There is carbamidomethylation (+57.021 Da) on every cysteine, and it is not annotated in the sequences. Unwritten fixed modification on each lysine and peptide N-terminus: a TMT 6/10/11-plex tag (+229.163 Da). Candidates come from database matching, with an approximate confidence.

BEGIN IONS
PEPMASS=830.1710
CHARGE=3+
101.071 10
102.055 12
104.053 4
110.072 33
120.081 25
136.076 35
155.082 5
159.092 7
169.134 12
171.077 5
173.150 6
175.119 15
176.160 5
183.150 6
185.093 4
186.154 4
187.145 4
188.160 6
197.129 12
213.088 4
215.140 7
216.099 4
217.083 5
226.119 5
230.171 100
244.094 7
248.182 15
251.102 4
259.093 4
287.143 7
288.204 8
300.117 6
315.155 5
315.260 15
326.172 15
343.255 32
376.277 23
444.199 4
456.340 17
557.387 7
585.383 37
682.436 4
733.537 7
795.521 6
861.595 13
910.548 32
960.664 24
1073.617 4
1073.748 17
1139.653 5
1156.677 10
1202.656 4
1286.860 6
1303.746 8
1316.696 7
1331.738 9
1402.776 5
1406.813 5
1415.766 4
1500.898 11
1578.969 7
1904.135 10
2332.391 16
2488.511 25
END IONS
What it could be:
#1 LIEPLDYENVIVQKK (prob. 99%)
Mods: only the fixed ones
Theoretical neutral mass: 2487.4921 Da
Precursor error: -0.4 ppm
Matched intensity: 60%
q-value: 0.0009
Protein match: Dedicator of cytokinesis protein 9 (DOCK9, Q9BZ29)
Species: Homo sapiens
Order not shown by the fragments: none
Identified fragments: 376.277 (y(1)), 733.537 (y(2)), 861.595 (y(3)), 960.664 (y(4)), 1073.748 (y(5)), 1286.860 (y(7)), 1578.969 (y(9)), 1904.135 (y(12)), 343.255 (b(1)), 456.340 (b(2)), 585.383 (b(3)), 682.436 (b(4)), 795.521 (b(5)), 910.548 (b(6)), 1073.617 (b(7)), 1202.656 (b(8)), 1316.696 (b(9)), 1415.766 (b(10)), 315.260 (a(1)), 557.387 (a(3)), 2488.511 (p), 326.172 (internal-PLD), 101.071 (imm(Q)), 102.055 (imm(E)), 136.076 (imm(Y)), 230.171 (whole tag)

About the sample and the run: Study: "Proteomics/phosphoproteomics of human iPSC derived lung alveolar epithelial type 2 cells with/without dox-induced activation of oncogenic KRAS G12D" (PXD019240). The material is from Homo sapiens. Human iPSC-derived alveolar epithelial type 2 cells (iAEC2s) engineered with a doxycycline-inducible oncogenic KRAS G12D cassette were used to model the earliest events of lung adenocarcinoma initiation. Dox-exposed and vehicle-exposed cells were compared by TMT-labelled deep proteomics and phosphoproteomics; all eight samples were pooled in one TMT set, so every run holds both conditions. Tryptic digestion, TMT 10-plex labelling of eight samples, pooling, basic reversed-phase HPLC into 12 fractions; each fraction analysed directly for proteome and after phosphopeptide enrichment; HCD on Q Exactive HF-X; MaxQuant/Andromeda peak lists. Sample conditions: strain: iPSC line with NKX2-1 GFP and SFTPC tdTomato reporters; material: iPSC-derived alveolar epithelial type 2 cells; genotype: doxycycline-inducible KRAS G12D in AAVS1; extract: whole proteome; tmt mix: doxycycline vs vehicle. Proteins were proteolysed with trypsin. MS used: Q Exactive HF-X. Note that fragments of known charge are reported as if singly charged.